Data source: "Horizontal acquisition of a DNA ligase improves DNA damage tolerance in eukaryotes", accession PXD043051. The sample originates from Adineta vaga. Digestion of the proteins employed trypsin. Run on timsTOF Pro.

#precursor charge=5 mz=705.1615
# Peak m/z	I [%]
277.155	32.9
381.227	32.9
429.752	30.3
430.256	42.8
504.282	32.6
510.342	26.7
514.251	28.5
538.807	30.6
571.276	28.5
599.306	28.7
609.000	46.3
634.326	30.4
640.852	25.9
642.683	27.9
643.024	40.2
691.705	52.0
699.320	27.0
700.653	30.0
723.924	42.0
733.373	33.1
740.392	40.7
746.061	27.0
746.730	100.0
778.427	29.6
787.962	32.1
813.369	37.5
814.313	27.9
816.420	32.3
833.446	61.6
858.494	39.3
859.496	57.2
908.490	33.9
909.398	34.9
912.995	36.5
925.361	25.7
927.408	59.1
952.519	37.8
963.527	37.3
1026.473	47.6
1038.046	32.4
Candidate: VLESGPDDNVFIYFTDHGAVGLVAFPHGVLHAK
Est. probability: 90%
PTMs: none
Monoisotopic mass: 3520.7779 Da
Matched intensity: 41%
Bonds covered: 11 of 32
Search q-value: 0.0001
Observed mass: 3520.771 Da
Explained peaks: y_7++ at 381.23, y_8+ +P at 858.49, y_8++ at 429.75, y_10++ +AF at 538.81, y_12+++ +LV at 430.26, y_18++ at 913.00, y_18+++ at 609.00, y_19++ +T at 963.53, y_19+++ at 642.68, y_20+++ +F at 691.71, y_21+++ +Y at 746.06, b_8+ at 813.37, b_9+ +N at 927.41, b_10+ +V at 1026.47, b_9-H2O+ at 909.40, int(IY) at 277.16